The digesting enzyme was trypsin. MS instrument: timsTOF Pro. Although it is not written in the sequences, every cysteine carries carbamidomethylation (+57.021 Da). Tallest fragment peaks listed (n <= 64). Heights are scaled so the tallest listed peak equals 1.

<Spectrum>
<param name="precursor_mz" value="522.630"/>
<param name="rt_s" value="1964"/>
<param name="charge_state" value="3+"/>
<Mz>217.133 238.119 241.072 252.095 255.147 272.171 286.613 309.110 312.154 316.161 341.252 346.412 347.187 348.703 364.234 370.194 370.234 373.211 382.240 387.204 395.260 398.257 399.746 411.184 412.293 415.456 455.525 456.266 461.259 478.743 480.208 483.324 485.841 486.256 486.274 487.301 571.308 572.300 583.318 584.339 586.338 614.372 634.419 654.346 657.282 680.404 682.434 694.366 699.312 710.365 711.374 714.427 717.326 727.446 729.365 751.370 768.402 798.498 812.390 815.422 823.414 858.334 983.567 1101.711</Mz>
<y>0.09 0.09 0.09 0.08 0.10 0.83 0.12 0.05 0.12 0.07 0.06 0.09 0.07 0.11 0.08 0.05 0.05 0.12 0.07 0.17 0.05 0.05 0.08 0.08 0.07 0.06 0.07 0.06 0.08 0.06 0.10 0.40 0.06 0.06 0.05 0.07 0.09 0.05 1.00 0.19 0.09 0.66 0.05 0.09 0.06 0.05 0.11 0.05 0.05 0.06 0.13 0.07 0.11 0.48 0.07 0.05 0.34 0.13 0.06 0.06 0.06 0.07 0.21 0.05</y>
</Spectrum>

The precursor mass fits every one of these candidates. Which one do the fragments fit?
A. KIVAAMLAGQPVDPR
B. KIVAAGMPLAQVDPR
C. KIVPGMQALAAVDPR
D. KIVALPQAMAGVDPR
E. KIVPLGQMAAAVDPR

Select A (KIVAAMLAGQPVDPR).

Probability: 0.99
Matched peaks: 255.147 is y2-NH3, 272.171 is y2, 312.154 is int. PVD, 341.252 is b3, 347.187 is y6-H2O++, 364.234 is b7++, 387.204 is y3, 395.260 is b4-NH3, 399.746 is b8++, 412.293 is b4, 483.324 is b5, 486.274 is y4, 583.318 is y5, 614.372 is b6, 654.346 is y13-NH3++, 711.374 is y6, 727.446 is b7, 751.370 is y7-NH3, 768.402 is y7, 798.498 is b8, 983.567 is b10